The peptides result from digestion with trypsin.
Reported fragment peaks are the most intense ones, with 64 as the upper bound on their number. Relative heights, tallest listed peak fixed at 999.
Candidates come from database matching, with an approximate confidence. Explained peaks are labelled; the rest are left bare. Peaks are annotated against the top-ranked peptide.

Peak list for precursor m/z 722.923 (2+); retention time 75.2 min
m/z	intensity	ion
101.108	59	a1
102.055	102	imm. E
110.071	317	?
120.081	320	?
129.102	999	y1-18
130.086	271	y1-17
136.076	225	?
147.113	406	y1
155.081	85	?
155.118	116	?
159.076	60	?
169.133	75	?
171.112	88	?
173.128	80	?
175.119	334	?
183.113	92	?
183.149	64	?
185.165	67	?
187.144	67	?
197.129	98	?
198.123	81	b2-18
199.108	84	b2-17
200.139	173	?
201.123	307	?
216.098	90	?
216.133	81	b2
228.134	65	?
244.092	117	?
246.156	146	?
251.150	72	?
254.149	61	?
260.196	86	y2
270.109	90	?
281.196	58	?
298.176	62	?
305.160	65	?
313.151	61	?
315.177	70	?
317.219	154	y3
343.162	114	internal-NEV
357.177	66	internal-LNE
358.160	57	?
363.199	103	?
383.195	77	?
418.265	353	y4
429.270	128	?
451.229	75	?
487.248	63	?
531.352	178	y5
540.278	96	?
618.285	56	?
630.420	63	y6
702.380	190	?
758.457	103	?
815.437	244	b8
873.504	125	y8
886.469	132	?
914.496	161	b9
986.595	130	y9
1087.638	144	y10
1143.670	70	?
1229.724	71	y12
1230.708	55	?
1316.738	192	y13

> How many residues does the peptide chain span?
Residues: 14.

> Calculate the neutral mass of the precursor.
1443.831 Da, calculated as (m/z − 1.00728) × 2.

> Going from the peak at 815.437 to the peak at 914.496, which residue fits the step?
Subtraction gives 99.059, which matches the residue mass of valine (V) (99.068).

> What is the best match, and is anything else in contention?
- KSAATLNEVITGIK - confident, 99%

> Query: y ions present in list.
y1, y2, y3, y4, y5, y6, y8, y9, y10, y12 and y13.

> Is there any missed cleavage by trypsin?
1 found, after K1.

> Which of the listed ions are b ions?
b2, b8 and b9.

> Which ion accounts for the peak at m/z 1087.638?
m/z: 1087.638 | Ion: y10 | Description: the last 10 residues (TLNEVITGIK), charge 1+